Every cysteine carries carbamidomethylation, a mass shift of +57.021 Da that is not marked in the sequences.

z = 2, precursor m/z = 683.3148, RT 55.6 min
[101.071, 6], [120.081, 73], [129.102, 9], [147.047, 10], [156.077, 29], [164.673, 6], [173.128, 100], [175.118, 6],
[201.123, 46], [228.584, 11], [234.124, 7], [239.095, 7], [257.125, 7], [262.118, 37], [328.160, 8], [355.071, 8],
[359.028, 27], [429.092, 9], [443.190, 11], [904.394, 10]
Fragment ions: y1 +H 156.077, y2 +T 257.125, y3 +A 328.160, y4 +D 443.190, y7 +FWQ 904.394, b2 +TV 201.123, a2 173.128, internal FN-CO 234.124, internal FN 262.118, imm Q 101.071, imm F 120.081
Best candidate: TVFNFWQDATH, 0.99
Mods: none
Theoretical neutral mass: 1364.6149 Da
Precursor mass error: +0.1 ppm
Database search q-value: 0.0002
Protein's organism: Caulobacter vibrioides
Cleavage: one end was not made by the enzyme
Residues the ladder does not order: T1-V2, F3-N4, F5-Q7

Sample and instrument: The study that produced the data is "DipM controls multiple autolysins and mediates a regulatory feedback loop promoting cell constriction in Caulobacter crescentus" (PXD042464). The material is from Caulobacter vibrioides. The study maps protein interaction partners of the cell-division regulator DipM and its autolysin targets in Caulobacter crescentus by crosslinking co-immunoprecipitation and mass spectrometry. These runs belong to the SdpA-FLAG bait experiment, in which the FLAG-tagged lytic transglycosylase SdpA is compared with an untagged SdpA control strain. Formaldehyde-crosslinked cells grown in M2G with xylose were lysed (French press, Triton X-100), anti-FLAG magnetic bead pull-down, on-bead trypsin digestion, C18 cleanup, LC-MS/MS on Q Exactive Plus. Sample details: strain: NA1000 derivative; material: cells; extract: anti-FLAG co-immunoprecipitation after formaldehyde crosslinking. The digesting enzyme was trypsin. Spectra from Q Exactive Plus, fragmentation method HCD.